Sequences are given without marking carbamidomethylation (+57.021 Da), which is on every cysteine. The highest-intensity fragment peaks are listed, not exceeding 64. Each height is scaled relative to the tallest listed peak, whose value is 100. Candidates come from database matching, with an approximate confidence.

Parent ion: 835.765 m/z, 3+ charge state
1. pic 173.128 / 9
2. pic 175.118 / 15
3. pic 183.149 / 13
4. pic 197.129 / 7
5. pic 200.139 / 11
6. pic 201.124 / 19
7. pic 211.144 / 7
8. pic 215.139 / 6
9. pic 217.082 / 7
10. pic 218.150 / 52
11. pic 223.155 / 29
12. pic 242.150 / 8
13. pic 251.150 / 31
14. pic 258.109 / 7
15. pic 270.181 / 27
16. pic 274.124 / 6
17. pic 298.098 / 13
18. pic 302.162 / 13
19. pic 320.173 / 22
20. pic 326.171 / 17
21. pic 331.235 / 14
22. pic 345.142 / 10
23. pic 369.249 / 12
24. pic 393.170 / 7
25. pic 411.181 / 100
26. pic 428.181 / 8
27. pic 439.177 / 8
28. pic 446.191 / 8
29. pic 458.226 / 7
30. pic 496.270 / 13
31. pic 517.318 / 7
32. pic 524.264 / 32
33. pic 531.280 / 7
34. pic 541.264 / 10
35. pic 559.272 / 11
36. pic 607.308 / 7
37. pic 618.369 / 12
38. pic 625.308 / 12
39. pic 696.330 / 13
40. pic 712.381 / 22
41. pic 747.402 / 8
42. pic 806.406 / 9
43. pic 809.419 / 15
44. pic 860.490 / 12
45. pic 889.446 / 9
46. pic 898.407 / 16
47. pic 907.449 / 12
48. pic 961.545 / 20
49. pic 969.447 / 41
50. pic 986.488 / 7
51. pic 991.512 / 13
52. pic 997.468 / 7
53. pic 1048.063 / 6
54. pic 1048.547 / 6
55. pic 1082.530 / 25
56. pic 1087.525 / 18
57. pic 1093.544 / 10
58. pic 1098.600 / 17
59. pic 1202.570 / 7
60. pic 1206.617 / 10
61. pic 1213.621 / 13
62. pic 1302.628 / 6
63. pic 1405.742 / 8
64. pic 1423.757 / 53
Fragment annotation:
m/z 218.150: y2 +AK
m/z 331.235: y3 +I
m/z 517.318: y4 +W
m/z 618.369: y5 +T
m/z 747.402: y6 +E
m/z 860.490: y7 +L
m/z 961.545: y8 +T
m/z 1098.600: y9 +H
m/z 1213.621: y10 +D
m/z 607.308: y10^2
m/z 1423.757: y12 +PL
m/z 712.381: y12^2
m/z 991.512: y18^2
m/z 1048.063: y19^2 +I
m/z 274.124: b2 +LC
m/z 411.181: b3 +H
m/z 524.264: b4 +I
m/z 625.308: b5 +T
m/z 898.407: b8 +SGE
m/z 969.447: b9 +A
m/z 1082.530: b10 +L
m/z 200.139: y2-H2O
m/z 201.124: y2-NH3
m/z 1405.742: y12-H2O
m/z 393.170: b3-H2O
m/z 496.270: a4
m/z 183.149: internal LP-CO
m/z 197.129: internal IT-H2O
m/z 211.144: internal LP
m/z 215.139: internal IT
m/z 223.155: internal HI-CO
m/z 251.150: internal HI
m/z 258.109: internal GEA
m/z 298.098: internal CH
m/z 326.171: internal PLD
m/z 345.142: internal SGEA
What it could be:
- LCHITSGEALPLDHTLETWIAK: high
Formula: C112H177N29O34S | Explained intensity: 69% | Bonds covered: 16 of 21 | Protein: AN1-type zinc finger protein 1 (ZFAND1, Q8TCF1) | Protein positions: 216-237 | Protein's organism: Homo sapiens | Neutral mass: 2504.273 Da | Residues whose order the peaks leave open: L1-C2, S6-E8, P11-L12, A21-K22

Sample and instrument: This sample is of Homo sapiens origin. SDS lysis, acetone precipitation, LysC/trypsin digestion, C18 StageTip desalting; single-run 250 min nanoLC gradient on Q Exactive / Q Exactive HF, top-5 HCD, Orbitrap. For digestion, trypsin was used. The peptide ions were fragmented by HCD.